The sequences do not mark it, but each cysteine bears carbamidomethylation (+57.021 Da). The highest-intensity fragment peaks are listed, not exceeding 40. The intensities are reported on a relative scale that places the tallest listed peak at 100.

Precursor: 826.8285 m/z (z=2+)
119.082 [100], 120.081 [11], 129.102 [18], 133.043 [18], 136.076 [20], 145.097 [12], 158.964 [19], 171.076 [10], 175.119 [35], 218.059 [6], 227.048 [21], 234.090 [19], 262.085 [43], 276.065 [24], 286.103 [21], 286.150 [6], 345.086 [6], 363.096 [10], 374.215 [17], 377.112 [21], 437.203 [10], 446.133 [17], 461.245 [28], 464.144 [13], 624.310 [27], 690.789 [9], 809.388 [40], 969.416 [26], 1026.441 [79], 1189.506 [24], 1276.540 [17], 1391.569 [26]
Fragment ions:
ion	m/z
y1	175.119
y3	374.215
y4	461.245
y5	624.310
y7	809.388
y8	969.416
y9	1026.441
y10	1189.506
y11	1276.540
y12	1391.569
b2	262.085
b3	377.112
b4	464.144
y2-NH3	286.150
b4-H2O	446.133
a2	234.090
internal GC	218.059
internal CD	276.065
internal CDS-H2O	345.086
internal CDS	363.096
immonium C(cam)	133.043
immonium Y	136.076
Suggested sequence: TCDSYGCGQYSAQR, confident
Elemental formula: C65H97N21O26S2; Monoisotopic mass: 1651.6355 Da; Mass error: +4.2 ppm; Matched intensity: 69%; Bonds covered: 10 of 13; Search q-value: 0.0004; Source protein: Leukocyte cell-derived chemotaxin-2 (Lect2, O88803); Position in protein: 35-48; Measured neutral mass: 1651.642 Da; Order taken from the database: T1-C2, G8-Q9, A12-Q13

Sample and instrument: Source organism: Mus musculus. Citrated plasma diluted, heparin affinity chromatography, 2 M NaCl eluate adsorbed on StrataClean beads, on-bead trypsin digestion, yeast enolase spike; nanoLC C18 2 h gradient, Q Exactive top10 data-dependent acquisition, Top3 label-free quantification. The sample: strain: CD1; material: plasma; extract: heparin-bound fraction; health: normal pancreas. The digestion used trypsin. Instrument | Q Exactive.